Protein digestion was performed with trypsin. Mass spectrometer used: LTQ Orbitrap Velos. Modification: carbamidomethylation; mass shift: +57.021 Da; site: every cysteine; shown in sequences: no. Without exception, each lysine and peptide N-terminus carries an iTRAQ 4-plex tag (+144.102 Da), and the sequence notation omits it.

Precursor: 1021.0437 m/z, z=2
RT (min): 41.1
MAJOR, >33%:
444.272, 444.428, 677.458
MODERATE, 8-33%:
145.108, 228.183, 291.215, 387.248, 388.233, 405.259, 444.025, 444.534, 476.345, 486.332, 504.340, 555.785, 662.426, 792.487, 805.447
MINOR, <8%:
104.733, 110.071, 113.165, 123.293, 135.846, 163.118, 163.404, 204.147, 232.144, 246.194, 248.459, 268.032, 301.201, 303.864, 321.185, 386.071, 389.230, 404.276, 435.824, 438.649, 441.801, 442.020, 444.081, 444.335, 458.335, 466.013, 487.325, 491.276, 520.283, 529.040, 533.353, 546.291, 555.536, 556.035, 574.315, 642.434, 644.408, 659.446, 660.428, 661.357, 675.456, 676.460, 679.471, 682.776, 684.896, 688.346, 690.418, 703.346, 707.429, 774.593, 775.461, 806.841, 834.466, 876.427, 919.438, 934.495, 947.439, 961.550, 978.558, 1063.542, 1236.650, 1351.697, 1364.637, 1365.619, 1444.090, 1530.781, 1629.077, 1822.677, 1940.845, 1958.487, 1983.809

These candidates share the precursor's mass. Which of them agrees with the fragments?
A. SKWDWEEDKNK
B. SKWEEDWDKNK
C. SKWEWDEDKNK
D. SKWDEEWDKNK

D, i.e. SKWDEEWDKNK.

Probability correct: 0.99
Interpreted peaks: y(3) at 677.458; b(4) at 805.447; y(1) at 291.215; tag ion at 145.108; y(2) at 405.259; a(3) at 662.426; b(2) at 504.340; y(2)-NH3 at 388.233; a(2) at 476.345; b(2)-H2O at 486.332; y(4) at 792.487; y(2)-H2O at 387.248; y(3)-NH3 at 660.428; b(8) at 1364.637; y(5) at 978.558; a(1) at 204.147; int(KWD) at 574.315; b(5) at 934.495; b(3) at 690.418; b(1) at 232.144; y(8) at 1351.697; y(7) at 1236.650; b(6) at 1063.542; y(4)-NH3 at 775.461; y(3)-H2O at 659.446; y(5)-NH3 at 961.550